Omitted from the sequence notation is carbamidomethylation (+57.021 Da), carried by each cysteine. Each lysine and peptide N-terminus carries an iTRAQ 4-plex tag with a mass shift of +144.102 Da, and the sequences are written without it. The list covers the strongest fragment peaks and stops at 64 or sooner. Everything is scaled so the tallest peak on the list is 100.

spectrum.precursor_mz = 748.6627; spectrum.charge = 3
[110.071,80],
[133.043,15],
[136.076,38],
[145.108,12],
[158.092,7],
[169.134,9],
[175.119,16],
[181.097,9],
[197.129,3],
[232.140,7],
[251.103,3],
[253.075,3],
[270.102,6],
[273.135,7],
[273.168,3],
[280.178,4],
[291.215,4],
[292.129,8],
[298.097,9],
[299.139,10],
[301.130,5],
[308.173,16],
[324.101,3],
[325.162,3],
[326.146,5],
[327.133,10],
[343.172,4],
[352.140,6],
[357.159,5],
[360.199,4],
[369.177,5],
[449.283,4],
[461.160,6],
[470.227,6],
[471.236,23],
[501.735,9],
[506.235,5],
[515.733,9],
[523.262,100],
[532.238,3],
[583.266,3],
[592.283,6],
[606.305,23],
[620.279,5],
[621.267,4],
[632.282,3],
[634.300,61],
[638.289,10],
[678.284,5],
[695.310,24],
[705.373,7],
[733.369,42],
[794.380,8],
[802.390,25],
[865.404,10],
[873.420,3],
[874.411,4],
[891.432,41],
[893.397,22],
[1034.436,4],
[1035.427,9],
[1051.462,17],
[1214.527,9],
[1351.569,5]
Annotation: immonium H 110.071; immonium C(cam) 133.043; immonium Y 136.076; intact tag 145.108; y1-17 158.092; int PV-28 169.134; y1 175.119; int PV 197.129; y2 232.140; int CH-28 270.102; int HY-28 273.135; a1 280.178; int YQ 292.129; int CH 298.097; int YY-28 299.139; int HY 301.130; b1 308.173; int YC 324.101; int YY 327.133; y3-17 343.172; int CPV 357.159; y3 360.199; int PVGN(+0.98) 369.177; int CHY 461.160; b2 471.236; y4-17 506.235; b6^2+ 515.733; y4 523.262; int PVGN(+0.98)Y 532.238; a3 606.305; y5-17 621.267; b3 634.300; y5 638.289; y6-17 678.284; y6 695.310; a4 705.373; b4 733.369; y7 794.380; a5 865.404; y8-17 874.411; y8 891.432; b5 893.397; y9-17 1034.436; b15^2+ 1035.427; y9 1051.462; y10 1214.527
Best candidate: YYYVCHYCPVGN(+0.98)YQGR (0.99)
Formula: C99[13C]3H138N25[15N]O28S2; Explained intensity: 87%; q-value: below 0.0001; From protein: Cysteine-rich secretory protein 1 (Crisp1, Q03401); Location: 164-179; Neutral mass: 2242.966 Da; Residues the ladder does not order: none

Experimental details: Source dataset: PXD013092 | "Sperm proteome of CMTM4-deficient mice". The sample material stems from Mus musculus. Sample details: material: sperm; itraq mix: Cmtm4 knockout and wild type. enzyme=trypsin. MS/MS acquired on Q Exactive.